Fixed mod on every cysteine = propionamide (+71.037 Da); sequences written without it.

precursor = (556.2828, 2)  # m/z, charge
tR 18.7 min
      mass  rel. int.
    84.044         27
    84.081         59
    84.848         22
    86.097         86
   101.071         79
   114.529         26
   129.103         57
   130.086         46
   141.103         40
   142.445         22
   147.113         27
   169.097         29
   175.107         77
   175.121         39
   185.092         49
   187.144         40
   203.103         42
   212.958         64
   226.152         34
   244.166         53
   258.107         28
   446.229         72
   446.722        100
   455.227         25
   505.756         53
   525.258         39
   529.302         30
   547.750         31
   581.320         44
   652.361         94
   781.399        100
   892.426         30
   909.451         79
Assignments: 446.72 [y7-NH3^2], 781.40 [y6], 652.36 [y5], 909.45 [y7], 101.07 [imm. Q], 175.11 [a2], 446.23 [y7-H2O^2], 84.08 [imm. K-NH3], 505.76 [y8^2], 185.09 [b2-H2O], 581.32 [y4], 203.10 [b2], 175.12 [y1], 892.43 [y7-NH3], 258.11 [internal-QE], 84.04 [imm. E-H2O], 455.23 [y7^2]
Candidates, best first:
* TTQEAFMKR (almost certain, 99%)
PTMs: none
Molecular formula: C47H78N14O15S
Calculated monoisotopic mass: 1110.5492 Da
Precursor error: +1.7 ppm
Protein match: Fructose-bisphosphate aldolase B (ALDOB, Q3T0S5)
Neutral mass: 1110.551 Da

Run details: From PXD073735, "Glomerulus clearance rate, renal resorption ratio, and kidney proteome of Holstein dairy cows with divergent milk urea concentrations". The sample was taken from Bos taurus. Sample details: strain: German Holstein; material: kidney cortex and medulla; medium: total mixed ration, 15% crude protein. For digestion, trypsin was used. The experiment used Q Exactive HF as its mass spectrometer.